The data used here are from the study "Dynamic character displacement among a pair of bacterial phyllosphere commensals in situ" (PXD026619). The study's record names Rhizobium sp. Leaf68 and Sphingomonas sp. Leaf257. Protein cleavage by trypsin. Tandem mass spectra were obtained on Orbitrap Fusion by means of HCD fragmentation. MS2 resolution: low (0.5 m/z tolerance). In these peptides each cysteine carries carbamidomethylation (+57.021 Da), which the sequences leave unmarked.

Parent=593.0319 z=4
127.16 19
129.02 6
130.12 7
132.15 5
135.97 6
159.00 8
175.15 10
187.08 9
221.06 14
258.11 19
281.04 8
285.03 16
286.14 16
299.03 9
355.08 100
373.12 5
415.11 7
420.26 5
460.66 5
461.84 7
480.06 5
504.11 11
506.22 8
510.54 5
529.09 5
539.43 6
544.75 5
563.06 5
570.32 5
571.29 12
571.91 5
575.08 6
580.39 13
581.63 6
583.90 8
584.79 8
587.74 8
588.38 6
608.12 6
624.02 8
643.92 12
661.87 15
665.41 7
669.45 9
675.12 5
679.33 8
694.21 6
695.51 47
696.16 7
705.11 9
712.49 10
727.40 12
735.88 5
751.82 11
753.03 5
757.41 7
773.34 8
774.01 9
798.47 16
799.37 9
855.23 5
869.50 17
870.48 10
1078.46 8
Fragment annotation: 175.15 [y1]; 580.39 [y5]; 727.40 [y6]; 798.47 [y7]; 869.50 [y8]; 504.11 [y9++]; 539.43 [y10++]; 587.74 [y11++]; 669.45 [y12++]; 705.11 [y13++]; 773.34 [y14++]; 661.87 [y17+++]; 695.51 [y18+++]; 286.14 [b2]; 258.11 [a2]; 799.37 [y7 13C]; 870.48 [y8 13C]
Best candidate: VWTNCYHAYPAHAAFGGYKR
Conf.: firm
Modifications: only the fixed ones
Calculated monoisotopic mass: 2368.0960 Da
Precursor error: +1.1 ppm
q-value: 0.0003
Order not shown by the fragments: V1-W2, N4-Y6, G16-K19